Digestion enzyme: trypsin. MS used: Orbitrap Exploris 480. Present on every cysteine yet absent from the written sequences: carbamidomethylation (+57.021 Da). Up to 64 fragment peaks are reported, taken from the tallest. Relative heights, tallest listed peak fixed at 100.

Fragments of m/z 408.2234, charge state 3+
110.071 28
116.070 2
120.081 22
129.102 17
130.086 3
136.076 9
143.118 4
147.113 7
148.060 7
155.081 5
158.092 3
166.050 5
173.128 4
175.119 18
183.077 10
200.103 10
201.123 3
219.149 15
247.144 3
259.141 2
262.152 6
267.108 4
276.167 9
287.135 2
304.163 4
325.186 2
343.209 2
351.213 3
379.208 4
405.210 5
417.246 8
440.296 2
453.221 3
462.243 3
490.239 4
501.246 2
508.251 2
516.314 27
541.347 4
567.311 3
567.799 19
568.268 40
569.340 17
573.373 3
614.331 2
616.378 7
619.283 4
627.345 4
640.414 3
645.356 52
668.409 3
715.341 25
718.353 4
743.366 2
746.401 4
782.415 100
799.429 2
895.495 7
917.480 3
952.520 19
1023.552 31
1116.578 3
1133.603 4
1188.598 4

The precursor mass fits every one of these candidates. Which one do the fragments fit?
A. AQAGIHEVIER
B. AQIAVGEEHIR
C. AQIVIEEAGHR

The answer is A, AQAGIHEVIER. b and y ions matched: 10 for A, 3 for B and 3 for C.

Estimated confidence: confident
Ion assignments: Imm-H 110.071, y_1-NH3 158.092, y_1 175.119, b_2-NH3 183.077, b_2 200.103, internal HE 267.108, y_2-NH3 287.135, y_2 304.163, internal AGIH 379.208, y_3 417.246, y_4 516.314, y_10-H2O(2+) 567.311, y_10-NH3(2+) 567.799, y_5-H2O 627.345, y_5 645.356, y_6 782.415, y_7 895.495, y_8 952.520, y_9 1023.552, y_10-H2O 1133.603